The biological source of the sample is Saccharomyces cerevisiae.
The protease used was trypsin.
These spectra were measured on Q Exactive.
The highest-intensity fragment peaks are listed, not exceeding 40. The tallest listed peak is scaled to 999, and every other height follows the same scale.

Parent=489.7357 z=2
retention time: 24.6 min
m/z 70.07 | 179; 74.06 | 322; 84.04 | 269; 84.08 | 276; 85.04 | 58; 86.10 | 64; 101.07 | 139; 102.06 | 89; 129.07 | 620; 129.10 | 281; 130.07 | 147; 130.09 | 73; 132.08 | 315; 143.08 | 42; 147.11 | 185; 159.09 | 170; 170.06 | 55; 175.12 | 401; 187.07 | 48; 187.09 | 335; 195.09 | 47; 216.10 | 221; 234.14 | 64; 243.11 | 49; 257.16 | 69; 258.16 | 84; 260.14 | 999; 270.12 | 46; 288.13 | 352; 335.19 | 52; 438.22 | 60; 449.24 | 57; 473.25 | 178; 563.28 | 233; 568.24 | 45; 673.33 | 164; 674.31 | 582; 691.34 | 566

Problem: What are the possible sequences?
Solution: TWQNNTSK
Estimated confidence: very high, 99%

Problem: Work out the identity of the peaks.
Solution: 260.14 -> a(2), 674.31 -> y(6)-NH3, 691.34 -> y(6), 288.13 -> b(2), 74.06 -> a(1), 129.10 -> y(1)-H2O, 84.08 -> imm. K-NH3, 84.04 -> imm. Q-NH3, 563.28 -> y(5), 216.10 -> internal NT, 147.11 -> y(1), 159.09 -> imm. W, 673.33 -> y(6)-H2O, 101.07 -> imm. Q, 130.09 -> y(1)-NH3, 234.14 -> y(2), 449.24 -> y(4), 335.19 -> y(3), 243.11 -> internal QN, 270.12 -> b(2)-H2O